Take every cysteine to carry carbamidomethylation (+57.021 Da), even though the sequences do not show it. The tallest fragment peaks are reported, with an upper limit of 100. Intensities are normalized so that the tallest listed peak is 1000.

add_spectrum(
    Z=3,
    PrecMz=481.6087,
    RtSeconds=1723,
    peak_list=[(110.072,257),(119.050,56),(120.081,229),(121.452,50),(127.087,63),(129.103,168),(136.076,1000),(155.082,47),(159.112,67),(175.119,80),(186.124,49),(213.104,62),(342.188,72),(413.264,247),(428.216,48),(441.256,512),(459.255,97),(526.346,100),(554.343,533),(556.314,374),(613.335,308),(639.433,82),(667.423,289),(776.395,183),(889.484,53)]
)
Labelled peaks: [(127.087, "internal-GP-CO"), (129.103, "y1-H2O"), (136.076, "imm Y"), (155.082, "internal-GP"), (186.124, "y2-H2O"), (342.188, "b3"), (413.264, "a4"), (441.256, "b4"), (459.255, "y5"), (526.346, "a5"), (554.343, "b5"), (556.314, "y6"), (613.335, "y7"), (639.433, "a6"), (667.423, "b6"), (776.395, "y8"), (889.484, "y9")]
Likeliest peptide: RGQVILYGPPGTGK
Confidence in the match: 99%
Monoisotopic mass: 1441.8041 Da | Mass error: +0.1 ppm | Backbone bonds with an ion: 7 of 13 | Source protein: AAA family ATPase (NMQ05_01060, A0ACD4B6N2) | Residues the ladder does not order: R1-Q3, P10-K14

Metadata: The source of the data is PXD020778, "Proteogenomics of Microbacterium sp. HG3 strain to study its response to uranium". Biological source: Microbacterium sp. Recorded for this sample: strain: HG3. Peptides were produced with trypsin as the protease. Instrument used: Q Exactive HF.